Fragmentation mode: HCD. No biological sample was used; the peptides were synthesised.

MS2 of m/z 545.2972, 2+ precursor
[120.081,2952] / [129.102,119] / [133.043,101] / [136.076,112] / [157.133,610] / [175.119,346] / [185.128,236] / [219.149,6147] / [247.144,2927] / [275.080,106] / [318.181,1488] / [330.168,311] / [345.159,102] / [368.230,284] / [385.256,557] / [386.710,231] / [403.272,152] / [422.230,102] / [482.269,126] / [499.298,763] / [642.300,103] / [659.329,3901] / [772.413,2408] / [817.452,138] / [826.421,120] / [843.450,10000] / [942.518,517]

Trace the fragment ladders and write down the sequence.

Precursor (2+) at m/z 545.2972: neutral mass 1088.580 Da.

y ladder, read from the C-terminal end, beginning with water plus a proton (19.018):
y1 175.119: +156.101 = R
y3 385.256: +210.137 = a gap (could be L/I + P, in either order)
y4 499.298: +114.042 = N
y5 659.329: +160.031 = C(+57.02)
y6 772.413: +113.084 = L/I
y7 843.450: +71.037 = A
y8 942.518: +99.068 = V
From the final y ion to the whole peptide (MH+): 147.07 = F

Reading the b ions from the N-terminus, with a proton (1.007) as the start:
b2 247.144: +246.137 = a gap (could be F + V, in either order)
b3 318.181: +71.037 = A

Combined: FVALC[+57.0215]N{210.137}R. These steps give only the mass of each gap. Each L may be isoleucine.

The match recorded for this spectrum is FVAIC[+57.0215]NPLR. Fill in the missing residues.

PL weighs 210.137, for the gap of 210.137.
Whole peptide: calculated 1088.580 Da, measured 1088.580.

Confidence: 99%
Peak identities: 843.450 (y7); 219.149 (a2); 659.329 (y5); 120.081 (imm F); 247.144 (b2); 772.413 (y6); 318.181 (b3); 499.298 (y4); 157.133 (internal-AI-CO); 385.256 (y3); 942.518 (y8); 175.119 (y1); 330.168 (y5(2+)); 368.230 (y3-NH3); 185.128 (internal-AI); 386.710 (y6(2+)); 482.269 (y4-NH3); 826.421 (y7-NH3); 275.080 (internal-C[+57.0215]N); 642.300 (y5-NH3); 345.159 (internal-AIC[+57.0215]); 422.230 (y7(2+)); 133.043 (imm C(cam))